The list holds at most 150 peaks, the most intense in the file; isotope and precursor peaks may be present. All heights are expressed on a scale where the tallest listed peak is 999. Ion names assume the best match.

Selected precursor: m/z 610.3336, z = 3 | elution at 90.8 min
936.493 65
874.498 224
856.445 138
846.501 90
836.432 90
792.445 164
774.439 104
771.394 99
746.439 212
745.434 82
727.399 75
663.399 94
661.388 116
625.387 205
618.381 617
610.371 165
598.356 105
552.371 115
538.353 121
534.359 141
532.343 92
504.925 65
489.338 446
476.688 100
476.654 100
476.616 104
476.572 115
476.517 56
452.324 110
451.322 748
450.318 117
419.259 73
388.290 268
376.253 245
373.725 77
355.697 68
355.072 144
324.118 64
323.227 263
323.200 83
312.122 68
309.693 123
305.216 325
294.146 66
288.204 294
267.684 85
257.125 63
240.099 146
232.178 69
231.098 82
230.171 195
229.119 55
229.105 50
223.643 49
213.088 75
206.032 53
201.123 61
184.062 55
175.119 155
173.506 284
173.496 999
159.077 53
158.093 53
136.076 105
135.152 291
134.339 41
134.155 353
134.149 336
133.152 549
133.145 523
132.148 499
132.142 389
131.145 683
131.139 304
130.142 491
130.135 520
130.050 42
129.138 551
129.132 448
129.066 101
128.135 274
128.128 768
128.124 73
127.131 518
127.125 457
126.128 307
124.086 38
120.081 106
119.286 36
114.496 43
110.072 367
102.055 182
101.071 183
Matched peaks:
  451.32 y(1)
  598.36 y(2)
  727.40 y(3)
  856.45 y(4)
  376.25 b(1)
  489.34 b(2)
  618.38 b(3)
  746.44 b(4)
  874.50 b(5)
  534.36 y(2)-CH4SO
  663.40 y(3)-CH4SO
  792.45 y(4)-CH4SO
  846.50 a(5)
  101.07 Q immonium
  102.06 E immonium
  305.22 intact tag
  126.13 tag reporter
  127.13 tag reporter
  127.13 tag reporter
  128.12 tag reporter
  128.13 tag reporter
  128.14 tag reporter
  129.13 tag reporter
  129.14 tag reporter
  130.14 tag reporter
  130.14 tag reporter
  131.14 tag reporter
  131.15 tag reporter
  132.14 tag reporter
  132.15 tag reporter
  133.15 tag reporter
  133.15 tag reporter
  134.15 tag reporter
  134.16 tag reporter
  135.15 tag reporter
  452.32 y(1) 13C
Best match: (+304.21)-ALEQQVEEM(+15.99)K(+304.21), probable
PTMs: a TMTpro tag on the N-terminus, oxidation on M9 and a TMTpro tag on K10; Monoisotopic mass: 1827.9897 Da; Mass error: -5.9 ppm; Backbone bonds with an ion: 9 of 9; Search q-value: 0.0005; From protein: Myosin-9 (Myh9, Q8VDD5); Taxon: Mus musculus; Precursor neutral mass: 1827.979 Da

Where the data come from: Organism: Mus musculus. Digestion was done with trypsin. The instrument in this experiment was Orbitrap Fusion; ions were fragmented by HCD.